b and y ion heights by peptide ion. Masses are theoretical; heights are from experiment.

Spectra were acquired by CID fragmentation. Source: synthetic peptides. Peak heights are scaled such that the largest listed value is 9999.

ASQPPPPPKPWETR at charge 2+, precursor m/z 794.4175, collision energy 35
peak 276.1666 / 543 y2
peak 287.1350 / 82 b3
peak 384.1878 / 181 b4
peak 405.2092 / 184 y3
peak 450.7505 / 60 b9++
peak 457.2481 / 219 y7++
peak 481.2405 / 237 b5
peak 499.2769 / 228 b10++
peak 505.7745 / 841 y8++
peak 554.3009 / 3642 y9++
peak 578.2933 / 55 b6
peak 591.2885 / 55 y4
peak 592.3166 / 207 b11++
peak 602.8273 / 1878 y10++
peak 651.3537 / 9999 y11++
peak 656.8379 / 105 b12++
peak 675.3461 / 216 b7
peak 688.3413 / 853 y5
peak 707.3617 / 837 b13++
peak 715.3830 / 377 y12++
peak 758.8990 / 546 y13++
peak 772.3988 / 1102 b8
peak 816.4363 / 66 y6
peak 900.4938 / 182 b9
peak 913.4890 / 316 y7
peak 997.5466 / 131 b10
peak 1010.5418 / 643 y8
peak 1107.5946 / 1178 y9
peak 1183.6259 / 69 b11
peak 1204.6473 / 1661 y10
peak 1301.7001 / 1042 y11
peak 1312.6685 / 531 b12
peak 1413.7162 / 262 b13

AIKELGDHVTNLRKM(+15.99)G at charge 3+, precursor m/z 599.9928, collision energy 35
peak 185.1284 / 213 b2
peak 223.0747 / 173 y2
peak 254.1390 / 124 y4++
peak 278.1787 / 104 b5++
peak 313.2234 / 260 b3
peak 351.1697 / 232 y3
peak 364.2029 / 145 b7++
peak 367.7025 / 156 y6++
peak 432.7323 / 1660 b8++
peak 442.2660 / 1212 b4
peak 482.2665 / 1064 b9++
peak 507.2708 / 1296 y4
peak 532.7904 / 4569 b10++
peak 536.2900 / 4875 y9++
peak 555.3501 / 1431 b5
peak 593.8035 / 791 y10++
peak 612.3715 / 223 b6
peak 620.3549 / 530 y5
peak 622.3142 / 2775 y11++
peak 646.3539 / 184 b12++
peak 678.8563 / 3322 y12++
peak 724.4044 / 253 b13++
peak 727.3985 / 1408 b7
peak 734.3978 / 4105 y6
peak 743.3776 / 8923 y13++
peak 788.4519 / 803 b14++
peak 807.4250 / 9999 y14++
peak 835.4454 / 2693 y7
peak 861.9696 / 53 b15++
peak 864.4574 / 376 b8
peak 934.5139 / 572 y8
peak 963.5258 / 102 b9
peak 1064.5735 / 27 b10
peak 1071.5728 / 190 y9
peak 1485.7478 / 17 y13

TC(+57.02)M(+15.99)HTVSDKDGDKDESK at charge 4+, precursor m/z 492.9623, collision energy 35
peak 147.1128 / 419 y1
peak 234.1448 / 3838 y2
peak 241.1169 / 100 y6+++
peak 262.0856 / 909 b2
peak 273.5936 / 330 b4++
peak 303.6583 / 744 y5++
peak 324.1174 / 784 b5++
peak 341.1647 / 279 y9+++
peak 359.4882 / 1129 b9+++
peak 361.1718 / 562 y6++
peak 363.1874 / 857 y3
peak 373.6516 / 639 b6++
peak 389.6825 / 4084 y7++
peak 397.8305 / 267 b10+++
peak 408.5177 / 1036 y11+++
peak 409.1210 / 62 b3
peak 447.1960 / 1312 y8++
peak 455.1800 / 873 b12+++
peak 474.6811 / 9970 b8++
peak 478.2144 / 9999 y4
peak 497.8783 / 337 b13+++
peak 511.2435 / 2362 y9++
peak 520.9094 / 887 y14+++
peak 536.2206 / 1620 b14+++
peak 538.7286 / 150 b9++
peak 546.1799 / 1523 b4
peak 569.9212 / 5073 y15+++
peak 579.2348 / 3274 b15+++
peak 596.2421 / 3132 b10++
peak 606.3093 / 1383 y5
peak 608.2455 / 1354 b16+++
peak 612.2729 / 4440 y11++
peak 624.7528 / 615 b11++
peak 647.2276 / 774 b5
peak 661.8071 / 2103 y12++
peak 712.3310 / 467 y13++
peak 746.2960 / 527 b6
peak 746.3138 / 527 b13++
peak 778.3577 / 302 y7
peak 803.8272 / 150 b14++
peak 893.3847 / 295 y8
peak 948.3550 / 317 b8
peak 1021.4796 / 117 y9

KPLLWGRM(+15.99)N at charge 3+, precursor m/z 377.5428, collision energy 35
peak 113.5811 / 3 b2++
peak 133.0608 / 395 y1
peak 170.1232 / 174 b3++
peak 218.6023 / 88 y3++
peak 226.1550 / 1070 b2
peak 247.1130 / 2036 y4++
peak 280.0962 / 357 y2
peak 319.7049 / 8808 b5++
peak 339.2391 / 1632 b3
peak 340.1527 / 8744 y5++
peak 348.2156 / 721 b6++
peak 396.6947 / 432 y6++
peak 426.2661 / 954 b7++
peak 436.1973 / 955 y3
peak 452.3231 / 6581 b4
peak 453.2367 / 3073 y7++
peak 493.2188 / 9999 y4
peak 499.7838 / 2602 b8++
peak 501.7631 / 783 y8++
peak 638.4025 / 943 b5
peak 679.2980 / 947 y5
peak 695.4239 / 29 b6
peak 792.3821 / 18 y6
peak 851.5250 / 2 b7

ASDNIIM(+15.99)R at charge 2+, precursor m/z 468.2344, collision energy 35
peak 159.0764 / 481 b2
peak 175.1190 / 1137 y1
peak 274.1034 / 332 b3
peak 322.1544 / 2578 y2
peak 331.6863 / 56 y5++
peak 388.1463 / 638 b4
peak 389.1998 / 2237 y6++
peak 432.7158 / 1537 y7++
peak 435.2384 / 9999 y3
peak 501.2303 / 3523 b5
peak 548.3225 / 1348 y4
peak 614.3144 / 831 b6
peak 662.3654 / 1570 y5
peak 761.3498 / 1044 b7
peak 777.3923 / 2379 y6
peak 864.4244 / 112 y7

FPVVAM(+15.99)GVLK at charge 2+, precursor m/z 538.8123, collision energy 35
peak 245.1284 / 1864 b2
peak 260.1969 / 415 y2
peak 282.1647 / 14 y5++
peak 317.6833 / 32 y6++
peak 344.1969 / 1461 b3
peak 359.2653 / 74 y3
peak 367.2175 / 163 y7++
peak 416.2867 / 1177 y4
peak 416.7517 / 1177 y8++
peak 443.2653 / 1218 b4
peak 465.2781 / 9999 y9++
peak 514.3024 / 377 b5
peak 563.3221 / 839 y5
peak 634.3593 / 5141 y6
peak 661.3378 / 246 b6
peak 718.3593 / 100 b7
peak 733.4277 / 6508 y7
peak 817.4277 / 555 b8
peak 832.4961 / 5703 y8
peak 929.5488 / 591 y9
peak 930.5117 / 929 b9